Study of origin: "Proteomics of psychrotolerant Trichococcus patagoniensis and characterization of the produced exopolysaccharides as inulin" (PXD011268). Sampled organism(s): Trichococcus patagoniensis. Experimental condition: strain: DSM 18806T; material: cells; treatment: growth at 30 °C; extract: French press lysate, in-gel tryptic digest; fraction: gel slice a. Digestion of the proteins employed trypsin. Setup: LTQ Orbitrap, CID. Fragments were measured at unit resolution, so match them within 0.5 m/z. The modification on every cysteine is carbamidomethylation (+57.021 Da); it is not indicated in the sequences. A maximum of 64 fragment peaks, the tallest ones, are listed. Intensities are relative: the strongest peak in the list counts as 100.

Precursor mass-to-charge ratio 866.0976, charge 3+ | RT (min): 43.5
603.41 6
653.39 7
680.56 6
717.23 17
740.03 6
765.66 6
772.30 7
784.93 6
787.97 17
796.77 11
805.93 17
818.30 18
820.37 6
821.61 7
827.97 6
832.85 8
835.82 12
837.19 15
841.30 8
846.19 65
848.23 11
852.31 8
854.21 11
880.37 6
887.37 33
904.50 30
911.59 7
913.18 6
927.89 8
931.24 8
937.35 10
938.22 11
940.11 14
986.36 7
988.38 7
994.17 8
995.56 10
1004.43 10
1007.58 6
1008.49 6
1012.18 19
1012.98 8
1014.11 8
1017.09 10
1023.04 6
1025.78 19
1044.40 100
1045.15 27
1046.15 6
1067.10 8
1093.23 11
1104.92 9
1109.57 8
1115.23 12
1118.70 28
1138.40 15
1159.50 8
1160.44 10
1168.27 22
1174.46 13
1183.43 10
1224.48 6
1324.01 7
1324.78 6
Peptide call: TEYCGLLTEASVGQTVVANGWVNK (99%)
Mass error: +2.7 ppm
Explained intensity: 33%
Bonds covered: 9 of 23
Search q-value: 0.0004
From protein: Aspartate--tRNA ligase (aspS, A0A2T5IKC0)
Taxon: Trichococcus patagoniensis
Precursor neutral mass: 2595.271 Da
Order not shown by the fragments: T1-E2, Y3-L6, E9-A10, S11-T15, V17-A18, N19-G20, W21-K24
Peak assignments:
y6: 717.23
b15-H2O 2+: 796.77
b15 2+: 805.93
b7: 837.19
b16-H2O 2+: 846.19
y17 2+: 880.37
y8: 887.37
y18-H2O 2+: 927.89
y18 2+: 937.35
b8: 938.22
y9: 986.36
b19-H2O 2+: 988.38
b20-H2O 2+: 1017.09
b20 2+: 1025.78
b10: 1138.40
b22-H2O 2+: 1159.50
y22-H2O 2+: 1174.46
y22 2+: 1183.43